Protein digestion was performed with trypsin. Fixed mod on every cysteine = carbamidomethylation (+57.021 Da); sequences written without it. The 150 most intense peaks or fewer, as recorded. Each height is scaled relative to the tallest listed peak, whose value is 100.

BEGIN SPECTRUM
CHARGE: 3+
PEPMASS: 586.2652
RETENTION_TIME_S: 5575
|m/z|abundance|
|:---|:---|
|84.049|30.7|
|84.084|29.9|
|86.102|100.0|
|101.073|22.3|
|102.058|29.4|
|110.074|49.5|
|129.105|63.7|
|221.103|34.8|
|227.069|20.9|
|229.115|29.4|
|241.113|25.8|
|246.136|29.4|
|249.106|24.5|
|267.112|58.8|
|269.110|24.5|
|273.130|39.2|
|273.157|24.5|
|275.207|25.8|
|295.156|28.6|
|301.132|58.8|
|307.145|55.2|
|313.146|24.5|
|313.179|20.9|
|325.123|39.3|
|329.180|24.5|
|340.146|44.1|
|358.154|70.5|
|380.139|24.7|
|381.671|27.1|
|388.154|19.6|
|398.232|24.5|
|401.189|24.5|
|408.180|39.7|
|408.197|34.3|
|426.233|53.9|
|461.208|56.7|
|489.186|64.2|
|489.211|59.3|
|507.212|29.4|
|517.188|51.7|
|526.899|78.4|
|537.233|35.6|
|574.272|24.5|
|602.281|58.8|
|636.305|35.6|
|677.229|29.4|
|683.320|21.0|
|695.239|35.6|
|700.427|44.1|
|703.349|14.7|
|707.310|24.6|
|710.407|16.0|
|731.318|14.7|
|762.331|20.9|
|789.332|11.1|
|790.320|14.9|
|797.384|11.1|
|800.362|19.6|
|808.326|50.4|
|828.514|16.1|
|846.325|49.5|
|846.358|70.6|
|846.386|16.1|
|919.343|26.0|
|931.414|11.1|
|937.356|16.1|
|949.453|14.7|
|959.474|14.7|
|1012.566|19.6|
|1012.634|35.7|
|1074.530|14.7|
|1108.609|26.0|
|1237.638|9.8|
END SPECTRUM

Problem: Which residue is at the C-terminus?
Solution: That is lysine (K).

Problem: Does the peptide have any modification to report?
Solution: The answer is no.

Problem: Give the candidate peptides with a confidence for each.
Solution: EHMHCIEIAVETCK - 0.99

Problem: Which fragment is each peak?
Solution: 307.145: y2+; 408.197: y3+; 537.233: y4+; 636.305: y5+; 949.453: y8+; 267.112: b2+; 695.239: b5+; 808.326: b6+; 937.356: b7+; 380.139: b3-H2O+; 517.188: b4-H2O+; 677.229: b5-H2O+; 790.320: b6-H2O+; 919.343: b7-H2O+; 110.074: immonium H

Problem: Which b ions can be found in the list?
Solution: b2, b5, b6 and b7.